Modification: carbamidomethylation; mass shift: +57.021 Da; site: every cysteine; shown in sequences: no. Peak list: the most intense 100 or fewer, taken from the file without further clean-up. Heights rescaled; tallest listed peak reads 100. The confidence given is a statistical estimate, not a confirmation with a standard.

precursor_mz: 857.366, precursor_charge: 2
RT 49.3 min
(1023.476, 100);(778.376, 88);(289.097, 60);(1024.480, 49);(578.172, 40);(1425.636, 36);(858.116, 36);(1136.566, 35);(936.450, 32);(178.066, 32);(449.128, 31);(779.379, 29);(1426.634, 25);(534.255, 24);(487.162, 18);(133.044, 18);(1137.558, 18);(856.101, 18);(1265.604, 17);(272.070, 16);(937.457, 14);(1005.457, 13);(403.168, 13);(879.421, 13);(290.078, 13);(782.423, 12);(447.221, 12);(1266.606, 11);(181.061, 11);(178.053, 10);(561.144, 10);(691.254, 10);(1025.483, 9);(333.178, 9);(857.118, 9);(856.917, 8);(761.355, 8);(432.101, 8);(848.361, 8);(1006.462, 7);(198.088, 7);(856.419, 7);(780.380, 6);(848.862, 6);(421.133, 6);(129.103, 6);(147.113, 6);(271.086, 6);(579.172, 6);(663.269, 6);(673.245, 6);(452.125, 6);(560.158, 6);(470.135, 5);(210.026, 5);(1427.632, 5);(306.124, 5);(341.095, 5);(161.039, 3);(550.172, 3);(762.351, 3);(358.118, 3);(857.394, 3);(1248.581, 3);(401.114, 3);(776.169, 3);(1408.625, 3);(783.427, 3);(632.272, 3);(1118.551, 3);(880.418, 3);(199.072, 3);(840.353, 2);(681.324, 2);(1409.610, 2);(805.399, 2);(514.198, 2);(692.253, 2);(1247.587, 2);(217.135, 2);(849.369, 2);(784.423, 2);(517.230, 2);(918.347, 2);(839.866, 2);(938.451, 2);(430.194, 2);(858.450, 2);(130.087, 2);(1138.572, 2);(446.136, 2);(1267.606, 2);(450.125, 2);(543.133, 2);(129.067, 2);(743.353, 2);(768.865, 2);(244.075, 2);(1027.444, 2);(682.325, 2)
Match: CQCEISGTPFSNGEK, confident
PTMs: only the fixed ones
Monoisotopic mass: 1712.7134 Da
Intensity explained: 72%
Bond coverage: 12 of 14
Taxon: Homo sapiens
Measured neutral mass: 1712.717 Da
Annotated peaks: 129.103: y1-18; 130.087: y1-17; 133.044: a1; 147.113: y1; 271.086: b2-18; 272.070: b2-17; 289.097: b2; 333.178: y3; 403.168: internal CEI; 421.133: a3; 430.194: y4-17; 432.101: b3-17; 447.221: y4; 449.128: b3; 517.230: y5-17; 534.255: y5; 560.158: b4-18; 561.144: b4-17; 578.172: b4; 579.172: b4+i; 632.272: internal PFSNGE; 673.245: b5-18; 681.324: y6; 682.325: y6+i; 691.254: b5; 692.253: b5+i; 761.355: y7-17; 778.376: y7; 779.379: y7+i; 780.380: y7+2i; 848.361: p-18^2; 848.862: p-18^2+i; 849.369: p-18^2+2i; 879.421: y8; 880.418: y8+i; 918.347: b8-18; 936.450: y9; 937.457: y9+i; 1023.476: y10; 1024.480: y10+i; 1025.483: y10+2i; 1118.551: y11-18; 1136.566: y11; 1247.587: y12-18; 1248.581: y12-17; 1265.604: y12; 1266.606: y12+i; 1267.606: y12+2i; 1425.636: y13; 1426.634: y13+i; 1427.632: y13+2i

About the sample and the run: This one is from Homo sapiens. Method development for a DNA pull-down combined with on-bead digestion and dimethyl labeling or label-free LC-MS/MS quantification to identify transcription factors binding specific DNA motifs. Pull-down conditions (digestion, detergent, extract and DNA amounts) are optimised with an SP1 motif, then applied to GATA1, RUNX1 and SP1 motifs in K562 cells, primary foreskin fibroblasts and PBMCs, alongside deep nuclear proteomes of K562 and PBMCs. Recorded for this sample: treatment: SP1 motif DNA; method: label-free; reduction/alkylation: DTT and iodoacetamide. Digested with trypsin. Precursor fragmentation: HCD.